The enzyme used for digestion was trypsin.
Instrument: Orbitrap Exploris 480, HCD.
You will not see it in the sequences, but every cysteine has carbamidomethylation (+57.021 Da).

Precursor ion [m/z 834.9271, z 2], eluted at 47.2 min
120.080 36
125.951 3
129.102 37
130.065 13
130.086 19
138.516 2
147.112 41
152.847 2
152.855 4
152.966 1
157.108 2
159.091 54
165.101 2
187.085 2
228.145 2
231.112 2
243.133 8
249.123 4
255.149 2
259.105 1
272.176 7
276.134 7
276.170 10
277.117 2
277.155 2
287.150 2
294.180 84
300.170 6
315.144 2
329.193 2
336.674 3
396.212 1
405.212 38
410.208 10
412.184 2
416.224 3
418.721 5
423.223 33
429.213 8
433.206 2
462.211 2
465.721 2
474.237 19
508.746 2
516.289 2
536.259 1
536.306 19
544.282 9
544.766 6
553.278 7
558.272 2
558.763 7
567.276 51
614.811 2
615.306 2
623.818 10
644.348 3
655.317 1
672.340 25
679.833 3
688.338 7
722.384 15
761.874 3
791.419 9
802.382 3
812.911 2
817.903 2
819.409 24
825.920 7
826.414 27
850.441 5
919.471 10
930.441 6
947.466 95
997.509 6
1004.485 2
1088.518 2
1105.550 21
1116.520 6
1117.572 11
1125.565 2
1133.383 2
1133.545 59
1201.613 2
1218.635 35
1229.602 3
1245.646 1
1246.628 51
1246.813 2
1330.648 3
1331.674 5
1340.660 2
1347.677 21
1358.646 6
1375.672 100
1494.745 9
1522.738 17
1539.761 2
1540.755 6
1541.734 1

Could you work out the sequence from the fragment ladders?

The 2+ precursor at m/z 834.9271 corresponds to a neutral mass of 1667.840 Da.

y series, C-terminal end first, starting from the mass of water plus a proton (19.018):
y1 147.112: +128.094 = K
y2 294.180: +147.068 = F
y3 423.223: +129.043 = E
y4 536.306: +113.083 = L/I
y5 722.384: +186.078 = W
y6 850.441: +128.057 = Q
y7 997.509: +147.068 = F
y8 1125.565: +128.056 = Q
y10 1340.660: +215.095 = a mass that would fit N + T, or Q + S
Beyond the last y ion, up to the whole peptide (MH+): 328.19 = residues not identified by this step

Reading from the N-terminal end, the b series starts at a proton (1.007):
b2 228.145: +227.138 = a mass that would fit A + R, or L/I + N, or Q + V
b3 329.193: +101.048 = T
b4 416.224: +87.031 = S
b5 544.282: +128.058 = Q
b6 672.340: +128.058 = Q
b7 819.409: +147.069 = F
b8 947.466: +128.057 = Q
b9 1133.545: +186.079 = W
b10 1246.628: +113.083 = L/I
b11 1375.672: +129.044 = E
b12 1522.738: +147.066 = F
Whole peptide (MH+, less water) minus the last b ion: 128.10 = K

Sequence with mass gaps: [gap 227.138]TSQQFQWLEFK. Each L may be isoleucine.

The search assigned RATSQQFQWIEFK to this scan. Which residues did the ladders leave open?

RA weighs 227.138, for the gap of 227.138.
Peptide mass: 1667.842 Da (calculated).

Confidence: 99%
Matched peaks: 147.112 = y1 | 294.180 = y2 | 423.223 = y3 | 536.306 = y4 | 722.384 = y5 | 850.441 = y6 | 997.509 = y7 | 1125.565 = y8 | 1340.660 = y10 | 228.145 = b2 | 329.193 = b3 | 416.224 = b4 | 544.282 = b5 | 672.340 = b6 | 336.674 = b6++ | 819.409 = b7 | 410.208 = b7++ | 947.466 = b8 | 474.237 = b8++ | 1133.545 = b9 | 567.276 = b9++ | 1246.628 = b10 | 623.818 = b10++ | 1375.672 = b11 | 688.338 = b11++ | 1522.738 = b12 | 761.874 = b12++ | 129.102 = y1-H2O | 130.086 = y1-NH3 | 276.170 = y2-H2O | 277.155 = y2-NH3 | 405.212 = y3-H2O | 1494.745 = y12-H2O | 655.317 = b6-NH3 | 802.382 = b7-NH3 | 930.441 = b8-NH3 | 465.721 = b8-NH3++ | 1116.520 = b9-NH3 | 558.272 = b9-H2O++ | 558.763 = b9-NH3++ | 1229.602 = b10-NH3 | 614.811 = b10-H2O++ | 615.306 = b10-NH3++ | 1358.646 = b11-NH3 | 679.833 = b11-NH3++ | 516.289 = a5 | 644.348 = a6 | 791.419 = a7 | 919.471 = a8 | 1105.550 = a9 | 1218.635 = a10 | 1347.677 = a11 | 825.920 = p-H2O++ | 826.414 = p-NH3++ | 243.133 = internal IE | 249.123 = internal EF-CO | 259.105 = internal EF-H2O | 272.176 = internal WI-CO | 276.134 = internal QF | 277.117 = internal EF | 287.150 = internal QW-CO | 300.170 = internal WI | 315.144 = internal QW | 429.213 = internal WIE | 462.211 = internal FQW | 120.080 = immonium F | 159.091 = immonium W